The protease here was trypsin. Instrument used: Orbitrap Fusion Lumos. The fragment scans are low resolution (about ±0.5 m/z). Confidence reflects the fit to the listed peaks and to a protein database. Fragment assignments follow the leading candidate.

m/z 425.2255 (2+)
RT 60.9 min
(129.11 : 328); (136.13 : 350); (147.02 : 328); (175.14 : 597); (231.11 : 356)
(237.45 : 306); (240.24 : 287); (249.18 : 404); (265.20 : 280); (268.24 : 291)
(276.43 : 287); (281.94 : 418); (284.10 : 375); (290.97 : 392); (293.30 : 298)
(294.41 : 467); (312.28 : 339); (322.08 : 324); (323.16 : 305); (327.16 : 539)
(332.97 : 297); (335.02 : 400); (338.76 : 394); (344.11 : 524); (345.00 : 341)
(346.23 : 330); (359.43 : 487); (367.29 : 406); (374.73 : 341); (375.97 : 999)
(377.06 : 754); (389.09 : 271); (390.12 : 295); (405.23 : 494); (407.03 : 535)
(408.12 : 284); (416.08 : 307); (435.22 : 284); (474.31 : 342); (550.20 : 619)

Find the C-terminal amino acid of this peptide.
Lysine, symbol K.

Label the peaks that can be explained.
147.02 is y1+ +K | 474.31 is y4+ +PTE | 375.97 is b3+ +EFV | 416.08 is parent-H2O++

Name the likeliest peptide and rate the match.
  EFVPTEK: 90%